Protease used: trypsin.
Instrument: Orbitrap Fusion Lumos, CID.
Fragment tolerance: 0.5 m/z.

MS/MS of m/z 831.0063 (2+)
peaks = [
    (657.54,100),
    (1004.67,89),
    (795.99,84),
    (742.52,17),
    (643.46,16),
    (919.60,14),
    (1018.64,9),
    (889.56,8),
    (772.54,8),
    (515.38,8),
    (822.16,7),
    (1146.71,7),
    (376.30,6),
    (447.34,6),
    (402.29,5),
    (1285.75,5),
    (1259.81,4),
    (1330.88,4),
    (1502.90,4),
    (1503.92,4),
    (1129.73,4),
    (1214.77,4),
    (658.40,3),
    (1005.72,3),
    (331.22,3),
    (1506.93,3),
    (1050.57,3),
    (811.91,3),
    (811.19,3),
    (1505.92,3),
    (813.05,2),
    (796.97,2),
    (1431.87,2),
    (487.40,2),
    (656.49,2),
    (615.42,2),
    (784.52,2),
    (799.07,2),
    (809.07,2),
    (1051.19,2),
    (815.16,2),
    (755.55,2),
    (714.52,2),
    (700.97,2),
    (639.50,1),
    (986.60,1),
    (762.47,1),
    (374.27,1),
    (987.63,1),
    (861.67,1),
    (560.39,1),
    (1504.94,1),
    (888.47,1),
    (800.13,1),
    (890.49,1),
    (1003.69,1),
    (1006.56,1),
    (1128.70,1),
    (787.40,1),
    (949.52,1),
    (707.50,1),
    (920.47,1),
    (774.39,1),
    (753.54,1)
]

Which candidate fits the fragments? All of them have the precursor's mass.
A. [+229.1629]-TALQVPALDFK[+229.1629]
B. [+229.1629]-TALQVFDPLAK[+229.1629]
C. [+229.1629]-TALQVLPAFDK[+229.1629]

[+229.1629]-TALQVFDPLAK[+229.1629], option B. Matched b and y ions: 13 for A, 19 for B and 12 for C.

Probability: 99%
Fragment assignments: y4 at 657.54, b7 at 1004.67, b5 at 742.52, b4 at 643.46, y6 at 919.60, y7 at 1018.64, b6 at 889.56, y5 at 772.54, b3 at 515.38, p-H2O^2 at 822.16, y8 at 1146.71, y1 at 376.30, y2 at 447.34, b2 at 402.29, b10 at 1285.75, y9 at 1259.81, y10 at 1330.88, y8-NH3 at 1129.73, b9 at 1214.77, y4 iso1 at 658.40, b7 iso1 at 1005.72, b1 at 331.22, a3 at 487.40, a4 at 615.42, b7-H2O at 986.60, b6 iso1 at 890.49, y6 iso1 at 920.47